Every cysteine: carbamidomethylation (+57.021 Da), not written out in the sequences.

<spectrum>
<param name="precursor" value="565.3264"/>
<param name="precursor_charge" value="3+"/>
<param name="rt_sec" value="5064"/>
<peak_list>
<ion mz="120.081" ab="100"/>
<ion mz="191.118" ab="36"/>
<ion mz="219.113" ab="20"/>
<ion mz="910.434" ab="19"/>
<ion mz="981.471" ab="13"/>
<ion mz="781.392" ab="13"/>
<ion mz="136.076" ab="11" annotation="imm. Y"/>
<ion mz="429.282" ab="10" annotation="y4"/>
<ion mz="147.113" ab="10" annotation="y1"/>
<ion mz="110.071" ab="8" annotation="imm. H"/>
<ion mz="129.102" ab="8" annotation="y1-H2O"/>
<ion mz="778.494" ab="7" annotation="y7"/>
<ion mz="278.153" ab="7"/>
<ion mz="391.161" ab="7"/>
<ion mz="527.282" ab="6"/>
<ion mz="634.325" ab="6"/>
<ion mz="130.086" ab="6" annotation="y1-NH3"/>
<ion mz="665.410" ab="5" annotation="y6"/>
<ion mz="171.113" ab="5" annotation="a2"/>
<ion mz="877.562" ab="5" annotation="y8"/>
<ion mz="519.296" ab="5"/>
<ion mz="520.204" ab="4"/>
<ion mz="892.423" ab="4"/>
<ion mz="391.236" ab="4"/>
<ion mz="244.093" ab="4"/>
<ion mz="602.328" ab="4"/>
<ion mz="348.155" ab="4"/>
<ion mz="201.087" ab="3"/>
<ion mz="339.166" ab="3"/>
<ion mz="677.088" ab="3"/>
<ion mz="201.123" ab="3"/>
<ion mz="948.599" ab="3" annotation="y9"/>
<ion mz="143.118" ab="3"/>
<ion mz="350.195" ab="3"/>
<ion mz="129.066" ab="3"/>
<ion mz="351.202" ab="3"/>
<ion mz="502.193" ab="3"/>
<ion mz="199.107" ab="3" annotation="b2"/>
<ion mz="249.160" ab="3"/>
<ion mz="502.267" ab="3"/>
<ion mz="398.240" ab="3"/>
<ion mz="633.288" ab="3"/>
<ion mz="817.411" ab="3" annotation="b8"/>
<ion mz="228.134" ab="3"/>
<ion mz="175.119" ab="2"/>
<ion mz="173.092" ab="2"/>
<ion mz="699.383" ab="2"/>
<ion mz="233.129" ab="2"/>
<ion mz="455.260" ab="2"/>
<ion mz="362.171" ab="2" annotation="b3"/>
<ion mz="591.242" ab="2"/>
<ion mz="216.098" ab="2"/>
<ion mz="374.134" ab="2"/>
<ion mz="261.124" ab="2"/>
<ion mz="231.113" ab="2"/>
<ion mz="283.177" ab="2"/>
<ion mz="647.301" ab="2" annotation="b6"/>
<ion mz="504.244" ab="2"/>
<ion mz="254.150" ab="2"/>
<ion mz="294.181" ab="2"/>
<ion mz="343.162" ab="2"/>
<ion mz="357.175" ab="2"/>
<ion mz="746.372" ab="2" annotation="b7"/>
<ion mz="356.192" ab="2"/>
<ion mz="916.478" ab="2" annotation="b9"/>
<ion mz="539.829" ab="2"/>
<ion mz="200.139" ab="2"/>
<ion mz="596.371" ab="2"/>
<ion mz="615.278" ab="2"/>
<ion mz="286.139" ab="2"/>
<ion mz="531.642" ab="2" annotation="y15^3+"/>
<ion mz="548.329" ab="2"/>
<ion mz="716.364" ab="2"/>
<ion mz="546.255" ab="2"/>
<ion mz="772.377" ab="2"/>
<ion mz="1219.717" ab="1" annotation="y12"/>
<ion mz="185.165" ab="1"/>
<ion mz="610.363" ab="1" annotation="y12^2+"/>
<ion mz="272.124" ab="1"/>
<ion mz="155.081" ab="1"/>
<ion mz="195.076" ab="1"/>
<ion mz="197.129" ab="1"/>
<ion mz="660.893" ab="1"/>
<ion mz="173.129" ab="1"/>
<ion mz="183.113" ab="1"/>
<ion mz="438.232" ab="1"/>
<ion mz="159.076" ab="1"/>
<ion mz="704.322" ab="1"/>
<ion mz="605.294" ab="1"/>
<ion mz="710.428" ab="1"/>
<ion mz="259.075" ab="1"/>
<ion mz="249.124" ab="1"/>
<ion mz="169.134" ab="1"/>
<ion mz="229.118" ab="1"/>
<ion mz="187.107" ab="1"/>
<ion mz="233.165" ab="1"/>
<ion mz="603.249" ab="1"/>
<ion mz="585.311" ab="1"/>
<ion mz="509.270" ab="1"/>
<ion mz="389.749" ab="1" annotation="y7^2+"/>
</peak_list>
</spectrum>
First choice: TPYLGDVAVIVHPGKK
Posterior probability: 99%
Runners-up: none
Modified residues: none
Monoisotopic mass: 1692.9563 Da
Share of listed intensity explained: 21%
Backbone bonds with an ion: 11 of 15
From protein: Dihydropyrimidinase-related protein 5 (DPYSL5, A8E641)
Precursor neutral mass: 1692.957 Da
Order not fixed by the main ion series: G5-D6, V11-H12, P13-K15
Further peaks fit a co-eluting peptide: FAEFDQIMK [z=2] - b2 (219.113); y2 (278.153); b3 (348.155); y3 (391.236); y4 (519.296); y5 (634.325); y6 (781.392); y7 (910.434); y8 (981.471)

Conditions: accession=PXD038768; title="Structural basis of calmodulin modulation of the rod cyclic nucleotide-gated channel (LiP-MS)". Sample: Bos taurus. Peptides were generated by digestion with trypsin. Recorded with HCD fragmentation (instrument: Orbitrap Exploris 480).